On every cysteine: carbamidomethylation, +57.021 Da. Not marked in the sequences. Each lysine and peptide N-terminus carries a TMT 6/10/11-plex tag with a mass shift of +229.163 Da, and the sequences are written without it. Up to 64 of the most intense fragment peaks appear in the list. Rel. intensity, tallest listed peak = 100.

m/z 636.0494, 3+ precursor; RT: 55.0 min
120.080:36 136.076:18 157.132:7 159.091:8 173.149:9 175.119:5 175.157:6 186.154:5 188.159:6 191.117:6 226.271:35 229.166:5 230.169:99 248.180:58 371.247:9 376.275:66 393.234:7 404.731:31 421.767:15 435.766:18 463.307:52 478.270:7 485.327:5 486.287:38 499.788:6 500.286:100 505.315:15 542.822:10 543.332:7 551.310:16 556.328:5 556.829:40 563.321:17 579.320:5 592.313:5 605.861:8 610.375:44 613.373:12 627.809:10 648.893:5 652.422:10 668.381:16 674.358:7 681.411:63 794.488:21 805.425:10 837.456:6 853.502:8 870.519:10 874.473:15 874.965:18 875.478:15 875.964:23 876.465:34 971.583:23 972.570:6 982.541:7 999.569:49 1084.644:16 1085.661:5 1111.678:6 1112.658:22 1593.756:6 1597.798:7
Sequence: RLLEEEIIAFSK, almost certain
Modifications: only the fixed ones
Calculated mass: 1905.1341 Da
Precursor mass error: -4.0 ppm
Protein match: Septin-10 (SEPTIN10, Q9P0V9)
Residues: 411-422
Organism: Homo sapiens
Observed mass: 1905.126 Da
Residues the ladder does not order: R1-E4
Fragment annotation: 120.08 [imm. F] | 230.17 [tag ion] | 371.25 [b4^2+] | 376.28 [y1] | 435.77 [b5^2+] | 463.31 [y2] | 500.29 [b6^2+] | 556.83 [b7^2+] | 610.38 [y3] | 613.37 [b8^2+] | 648.89 [b9^2+] | 681.41 [y4] | 794.49 [y5] | 853.50 [b5-NH3] | 870.52 [b5] | 982.54 [b6-NH3] | 999.57 [b6] | 1112.66 [b7]

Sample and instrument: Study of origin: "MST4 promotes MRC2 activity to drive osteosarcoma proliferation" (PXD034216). The sample was prepared from Homo sapiens. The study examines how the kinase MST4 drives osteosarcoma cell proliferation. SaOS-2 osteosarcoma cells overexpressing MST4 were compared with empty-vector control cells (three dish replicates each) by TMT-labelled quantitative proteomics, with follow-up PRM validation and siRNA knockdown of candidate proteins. The sample: strain: SaOS-2; material: osteosarcoma cells; tmt mix: MST4 overexpression and empty vector control, three replicates each. The proteins underwent trypsin digestion. Fragmentation by HCD; spectra measured on Orbitrap Fusion.